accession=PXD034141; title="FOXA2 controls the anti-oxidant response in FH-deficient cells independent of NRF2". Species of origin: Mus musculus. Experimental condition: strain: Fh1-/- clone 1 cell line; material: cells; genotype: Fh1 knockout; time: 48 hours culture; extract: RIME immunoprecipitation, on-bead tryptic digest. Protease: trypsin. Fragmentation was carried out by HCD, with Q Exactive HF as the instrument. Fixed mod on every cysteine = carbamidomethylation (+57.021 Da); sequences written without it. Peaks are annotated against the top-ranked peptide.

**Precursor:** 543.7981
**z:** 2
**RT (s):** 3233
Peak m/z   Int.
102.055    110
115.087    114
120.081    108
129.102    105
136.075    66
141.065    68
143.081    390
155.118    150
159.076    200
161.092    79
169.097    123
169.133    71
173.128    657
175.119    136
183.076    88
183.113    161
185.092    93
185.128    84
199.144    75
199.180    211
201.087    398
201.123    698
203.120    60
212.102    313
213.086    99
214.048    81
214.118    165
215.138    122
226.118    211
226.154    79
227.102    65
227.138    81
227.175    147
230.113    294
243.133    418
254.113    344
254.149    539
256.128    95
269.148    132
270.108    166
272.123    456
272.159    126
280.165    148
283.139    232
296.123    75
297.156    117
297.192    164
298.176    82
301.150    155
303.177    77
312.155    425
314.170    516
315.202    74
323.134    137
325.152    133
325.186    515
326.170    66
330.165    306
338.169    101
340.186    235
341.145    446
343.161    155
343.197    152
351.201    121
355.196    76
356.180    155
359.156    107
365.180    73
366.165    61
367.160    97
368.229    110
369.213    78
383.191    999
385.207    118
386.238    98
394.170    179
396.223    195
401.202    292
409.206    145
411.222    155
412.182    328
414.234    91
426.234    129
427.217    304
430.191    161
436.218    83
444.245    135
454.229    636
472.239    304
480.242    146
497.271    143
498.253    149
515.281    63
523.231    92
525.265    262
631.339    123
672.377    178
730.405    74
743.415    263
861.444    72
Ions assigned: 454.23 (b4-H2O), 243.13 (b2), 472.24 (b4), 743.42 (y6), 175.12 (y1), 444.25 (a4), 215.14 (a2), 102.06 (a1), 303.18 (y2), 326.17 (b3-H2O)
ID: ELTQQALQR
Confidence: 90%
Close rivals: none
Mods: none | Elemental formula: C45H79N15O16 | Matched intensity: 12% | Cleavages seen: 5 of 8 | Source protein: Partitioning defective 3 homolog B (Pard3b, Q9CSB4) | Species: Mus musculus | Precursor neutral mass: 1085.582 Da